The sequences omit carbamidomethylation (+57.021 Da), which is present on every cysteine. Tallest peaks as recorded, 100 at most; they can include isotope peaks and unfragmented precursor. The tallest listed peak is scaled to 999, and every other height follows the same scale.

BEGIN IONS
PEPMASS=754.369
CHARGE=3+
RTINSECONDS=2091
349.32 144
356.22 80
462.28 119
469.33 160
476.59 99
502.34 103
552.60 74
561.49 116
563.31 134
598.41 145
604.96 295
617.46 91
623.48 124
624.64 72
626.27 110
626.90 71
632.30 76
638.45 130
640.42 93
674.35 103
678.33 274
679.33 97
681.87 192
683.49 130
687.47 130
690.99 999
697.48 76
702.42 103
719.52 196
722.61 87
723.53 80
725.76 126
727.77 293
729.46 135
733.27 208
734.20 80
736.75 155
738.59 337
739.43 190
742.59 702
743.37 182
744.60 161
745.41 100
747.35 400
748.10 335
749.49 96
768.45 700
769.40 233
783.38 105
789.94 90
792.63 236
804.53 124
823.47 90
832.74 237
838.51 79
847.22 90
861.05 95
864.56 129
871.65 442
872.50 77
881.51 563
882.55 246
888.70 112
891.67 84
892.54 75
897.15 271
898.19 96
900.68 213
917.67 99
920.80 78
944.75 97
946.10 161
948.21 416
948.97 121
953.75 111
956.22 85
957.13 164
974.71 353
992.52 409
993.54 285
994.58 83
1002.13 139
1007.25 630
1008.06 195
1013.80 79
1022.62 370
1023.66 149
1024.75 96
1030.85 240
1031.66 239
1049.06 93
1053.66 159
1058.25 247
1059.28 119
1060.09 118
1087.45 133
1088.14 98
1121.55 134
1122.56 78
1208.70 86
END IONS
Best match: QNIIEGILN(+0.98)GSEDQADTLMAK (high)
Mods: deamidation on N9
Chemical formula: C94H157N25O37S
Monoisotopic mass: 2260.0893 Da
Matched intensity: 44%
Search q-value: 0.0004
Order not fixed by the main ion series: Q1-I3, G6-I7, N9-G10, D13-Q14, A20-K21
Peak annotations:
ion	m/z
y13++	690.99
b7	768.45
b8	881.51
b18-H2O++	948.21
y9	992.52
y14++	747.35
b19++	1022.62
y11++	604.96
y9 M+1	993.54
y6	678.33
y17++	897.15
b20++ or y20-H2O++	1058.25
b8 M+1	882.55
y16++	832.74
b15++	792.63
b7 M+1	769.40
b17++	900.68
b18++	957.13
b4	469.33
b10	1053.66
b5	598.41
y3	349.32
y5	563.31
y10	1121.55
y4	462.28
y10++	561.49
y18++	953.75
y6 M+1	679.33
y7	749.49
y11	1208.70
b3	356.22

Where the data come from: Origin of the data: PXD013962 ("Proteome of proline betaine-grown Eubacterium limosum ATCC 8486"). Origin (species): Eubacterium limosum. Conditions of this sample: strain: ATCC 8486; material: cells; medium: defined medium with 50 mM proline betaine; treatment: growth substrate proline betaine. Proteins were cut into peptides with trypsin. Analysis was carried out on Orbitrap Fusion. Low-resolution MS/MS; allow 0.5 m/z on fragment masses.